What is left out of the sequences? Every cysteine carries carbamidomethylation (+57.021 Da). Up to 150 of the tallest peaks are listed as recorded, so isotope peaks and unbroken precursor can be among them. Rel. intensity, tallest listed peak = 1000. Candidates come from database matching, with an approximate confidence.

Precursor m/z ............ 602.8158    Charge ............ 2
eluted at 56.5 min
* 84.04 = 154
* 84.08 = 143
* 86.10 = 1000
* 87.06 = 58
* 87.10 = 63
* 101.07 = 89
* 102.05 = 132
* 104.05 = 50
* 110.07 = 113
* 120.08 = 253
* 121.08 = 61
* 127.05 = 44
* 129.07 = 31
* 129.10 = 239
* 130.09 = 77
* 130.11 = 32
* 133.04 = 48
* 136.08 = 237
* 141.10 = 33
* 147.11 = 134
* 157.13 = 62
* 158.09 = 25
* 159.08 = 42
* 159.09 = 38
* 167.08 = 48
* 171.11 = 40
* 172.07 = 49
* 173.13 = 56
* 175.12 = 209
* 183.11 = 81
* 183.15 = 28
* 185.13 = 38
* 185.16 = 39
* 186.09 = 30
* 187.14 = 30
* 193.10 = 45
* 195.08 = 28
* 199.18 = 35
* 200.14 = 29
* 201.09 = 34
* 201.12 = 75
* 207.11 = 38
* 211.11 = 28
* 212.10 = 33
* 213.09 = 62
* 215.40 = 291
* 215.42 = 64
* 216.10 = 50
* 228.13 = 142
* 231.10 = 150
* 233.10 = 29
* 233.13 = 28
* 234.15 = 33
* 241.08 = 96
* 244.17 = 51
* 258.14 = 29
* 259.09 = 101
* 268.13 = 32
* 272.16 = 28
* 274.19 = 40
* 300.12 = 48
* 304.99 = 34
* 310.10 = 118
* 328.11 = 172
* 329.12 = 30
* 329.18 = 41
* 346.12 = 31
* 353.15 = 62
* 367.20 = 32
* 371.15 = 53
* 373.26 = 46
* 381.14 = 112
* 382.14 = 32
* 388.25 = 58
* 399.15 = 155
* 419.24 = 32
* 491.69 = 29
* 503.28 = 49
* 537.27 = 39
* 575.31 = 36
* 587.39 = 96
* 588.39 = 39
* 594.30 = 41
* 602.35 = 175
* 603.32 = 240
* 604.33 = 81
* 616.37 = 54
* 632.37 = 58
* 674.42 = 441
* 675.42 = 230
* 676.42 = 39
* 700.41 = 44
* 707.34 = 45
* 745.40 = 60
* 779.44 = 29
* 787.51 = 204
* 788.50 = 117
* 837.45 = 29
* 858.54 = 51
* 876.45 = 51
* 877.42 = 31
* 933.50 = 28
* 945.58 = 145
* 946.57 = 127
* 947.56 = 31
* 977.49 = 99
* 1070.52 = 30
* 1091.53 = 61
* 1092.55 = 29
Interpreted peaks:
immonium E-H2O: 84.04
immonium K-NH3: 84.08
immonium L/I: 86.10
immonium N: 87.06
immonium L/I isotope: 87.10
immonium Q: 101.07
immonium E: 102.05
immonium M: 104.05
y(1)-H2O+: 129.10
y(1)-NH3+: 130.09
y(1)-H2O+ isotope: 130.11
y(1)+: 147.11
a(2)+: 200.14
b(2)-NH3+: 211.11
b(2)+: 228.13
y(2)-NH3+: 258.14
b(3)+: 329.18
y(3)+: 388.25
y(4)+: 503.28
y(9)-H2O++: 537.27
precursor-NH3++: 594.30
y(5)+: 616.37
y(6)+: 745.40
y(7)+: 876.45
y(8)+: 977.49
y(9)+: 1091.53
Rank 1: INTMELDLQK
Confidence: 99%
Next best: none found
Modifications: none
Chemical formula: C51H89N13O18S
Calculated monoisotopic mass: 1203.6169 Da
Share of listed intensity explained: 32%
Cleavages seen: 8 of 9
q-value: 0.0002
Neutral mass: 1203.617 Da
Residues the ladder does not order: L8-Q9

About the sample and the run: Enzyme: trypsin. These are HCD spectra acquired on Q Exactive HF-X.